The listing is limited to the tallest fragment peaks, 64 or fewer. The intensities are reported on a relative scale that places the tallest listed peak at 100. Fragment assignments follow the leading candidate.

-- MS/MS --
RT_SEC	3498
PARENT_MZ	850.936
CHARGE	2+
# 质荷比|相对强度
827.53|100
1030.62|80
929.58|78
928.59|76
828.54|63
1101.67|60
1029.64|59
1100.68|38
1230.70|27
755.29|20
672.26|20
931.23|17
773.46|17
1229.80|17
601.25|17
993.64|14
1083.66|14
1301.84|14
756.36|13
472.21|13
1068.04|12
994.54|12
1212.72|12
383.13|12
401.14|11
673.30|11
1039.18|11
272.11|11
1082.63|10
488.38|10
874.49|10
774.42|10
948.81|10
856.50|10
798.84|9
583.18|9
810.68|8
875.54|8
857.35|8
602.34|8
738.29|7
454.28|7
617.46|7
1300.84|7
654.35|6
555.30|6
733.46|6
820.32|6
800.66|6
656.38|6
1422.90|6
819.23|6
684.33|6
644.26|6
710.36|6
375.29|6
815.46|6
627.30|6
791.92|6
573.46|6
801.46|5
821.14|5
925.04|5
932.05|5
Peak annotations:
m/z 375.29: y3
m/z 488.38: y4
m/z 617.46: y5
m/z 827.53: y7
m/z 928.59: y8
m/z 1029.64: y9
m/z 1100.68: y10
m/z 1229.80: y11
m/z 1300.84: y12
m/z 815.46: y15(2+)
m/z 272.11: b3
m/z 401.14: b4
m/z 472.21: b5
m/z 601.25: b6
m/z 672.26: b7
m/z 773.46: b8
m/z 874.49: b9
m/z 1082.63: y10-H2O
m/z 1083.66: y10-NH3
m/z 1212.72: y11-NH3
m/z 383.13: b4-H2O
m/z 454.28: b5-H2O
m/z 583.18: b6-H2O
m/z 654.35: b7-H2O
m/z 755.29: b8-H2O
m/z 856.50: b9-H2O
m/z 644.26: a7
m/z 602.34: b6 M+1
m/z 673.30: b7 M+1
m/z 774.42: b8 M+1
m/z 828.54: y7 M+1
Candidate peptides:
  AEAEAEATTPIELISR - secure
Modifications: none
Elemental formula: C72H121N19O28
Calculated mass: 1699.8628 Da
Bonds covered: 11 of 15
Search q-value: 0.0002
Neutral mass: 1699.857 Da
Residues the ladder does not order: E2-A3, P10-I11, I14-R16

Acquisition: Species in the dataset: Mus musculus and Rattus norvegicus. Conditions of this sample: material: brain membrane fraction; treatment: affinity purification with anti-NRX1A; method: Orbitrap Elite, CID top10. Protease: trypsin. Fragmentation was carried out by CID. Low-resolution MS/MS; allow 0.5 m/z on fragment masses.